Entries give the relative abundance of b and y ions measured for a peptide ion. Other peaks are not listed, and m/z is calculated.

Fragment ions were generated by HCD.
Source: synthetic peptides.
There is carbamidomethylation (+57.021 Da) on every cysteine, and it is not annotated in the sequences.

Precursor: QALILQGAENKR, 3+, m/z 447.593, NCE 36
175.119	26	y1
200.103	6	b2
209.132	1	y3^2
273.653	1	y4^2
303.214	7	y2
309.172	4	y5^2
313.187	10	b3
337.683	7	y6^2
401.712	7	y7^2
417.257	21	y3
426.271	4	b4
458.254	11	y8^2
514.796	1	y9^2
539.355	1	b5
546.299	22	y4
617.337	15	y5
674.358	100	y6
802.417	30	y7
915.501	15	y8
1028.585	2	y9

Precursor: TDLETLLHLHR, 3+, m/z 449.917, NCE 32
175.119	42	y1
213.135	1	y3^2
217.082	61	b2
281.664	31	y4^2
312.178	36	y2
330.166	5	b3
338.206	23	y5^2
394.748	16	y6^2
425.262	54	y3
445.272	47	y7^2
459.209	7	b4
509.793	33	y8^2
560.256	1	b5
562.321	100	y4
566.335	39	y9^2
623.849	14	y10^2
675.405	64	y5
788.489	23	y6
889.537	33	y7
1018.579	11	y8

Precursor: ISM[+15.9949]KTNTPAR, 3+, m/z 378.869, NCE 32
175.119	81	y1
343.209	72	y3
394.225	29	y7^2
444.257	21	y4
511.258	28	y9^2
558.299	49	y5
659.347	100	y6
787.442	58	y7

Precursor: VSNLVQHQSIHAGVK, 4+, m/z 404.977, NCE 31
147.113	37	y1
187.108	19	b2
246.181	5	y2
256.153	14	y5^2
301.151	5	b3
303.203	27	y3
312.695	1	y6^2
326.182	2	y9^3
356.211	1	y7^2
374.240	43	y4
401.891	7	y11^3
414.235	6	b4
420.240	2	y8^2
439.586	9	y12^3
477.600	2	y13^3
488.770	100	y9^2
506.611	3	y14^3
511.299	49	y5
552.799	18	y10^2
602.333	72	y11^2
624.383	15	y6
641.362	2	b6
658.875	60	y12^2
711.415	51	y7
715.897	11	y13^2
839.473	45	y8
976.532	36	y9
1104.591	4	y10

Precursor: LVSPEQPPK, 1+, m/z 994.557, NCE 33
147.113	3	y1
213.160	2	b2
244.166	17	y2
300.192	4	b3
341.218	100	y3
397.245	2	b4
469.277	4	y4
526.287	2	b5
654.346	7	b6
695.372	19	y6
751.398	3	b7
782.404	8	y7
881.473	1	y8